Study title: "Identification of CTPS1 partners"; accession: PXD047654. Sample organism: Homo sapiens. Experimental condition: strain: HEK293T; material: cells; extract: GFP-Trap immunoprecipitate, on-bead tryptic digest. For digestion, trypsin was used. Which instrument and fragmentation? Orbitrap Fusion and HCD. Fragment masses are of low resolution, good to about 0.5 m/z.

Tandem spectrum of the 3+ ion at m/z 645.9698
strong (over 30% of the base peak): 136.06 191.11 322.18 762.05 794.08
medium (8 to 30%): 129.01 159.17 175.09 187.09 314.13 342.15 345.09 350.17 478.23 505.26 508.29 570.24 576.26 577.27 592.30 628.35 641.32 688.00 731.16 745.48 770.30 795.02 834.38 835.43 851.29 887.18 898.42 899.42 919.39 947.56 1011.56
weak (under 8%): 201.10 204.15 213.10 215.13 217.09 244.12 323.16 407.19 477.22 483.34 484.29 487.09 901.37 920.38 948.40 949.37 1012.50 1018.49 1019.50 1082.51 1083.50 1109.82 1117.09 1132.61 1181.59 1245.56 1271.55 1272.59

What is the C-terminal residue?
Arginine (R)

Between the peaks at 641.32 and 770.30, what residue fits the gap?
Spacing 128.98 -> glutamate (E), residue mass 129.04.

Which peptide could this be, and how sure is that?
YWPDEYALKEYGVM(+15.99)R (99%)

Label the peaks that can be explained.
175.09 is y1 | 322.18 is y2 | 478.23 is y4 | 641.32 is y5 | 770.30 is y6 | 898.42 is y7 | 1011.56 is y8 | 1082.51 is y9 | 1245.56 is y10 | 688.00 is y11^2 | 745.48 is y12^2 | 794.08 is y13^2 | 887.18 is y14^2 | 350.17 is b2 | 136.06 is immonium Y | 159.17 is immonium W | 899.42 is y7 13C | 1012.50 is y8 13C | 1083.50 is y9 13C

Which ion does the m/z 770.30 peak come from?
The annotation at m/z 770.30 is y6, which stands for the last 6 residues (EYGVMR), charge 1+.

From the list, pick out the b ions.
b2.

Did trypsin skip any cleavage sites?
Missed cleavage count: 1; located after K9.